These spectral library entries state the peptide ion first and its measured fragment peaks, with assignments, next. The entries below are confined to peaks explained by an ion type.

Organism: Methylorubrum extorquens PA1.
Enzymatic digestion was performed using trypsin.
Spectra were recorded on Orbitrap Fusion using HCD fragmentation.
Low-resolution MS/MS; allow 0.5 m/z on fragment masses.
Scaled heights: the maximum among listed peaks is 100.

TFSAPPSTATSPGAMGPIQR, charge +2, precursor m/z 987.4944
* 175.16	1.3 [y1]
* 221.15	4.5 [a2]
* 249.08	4.5 [b2]
* 318.21	6.5 [b3-H2O]
* 336.20	3.7 [b3]
* 389.10	4.2 [b4-H2O]
* 570.35	3.0 [y5]
* 735.87	2.3 [y15^2]
* 784.72	100.0 [y16^2]
* 926.52	8.1 [y9]
* 1013.63	3.4 [y10]
* 1014.56	1.9 [y10 isotope]
* 1114.78	2.5 [y11]
* 1115.65	1.7 [y11 isotope]
Assignment confidence: secure, 99%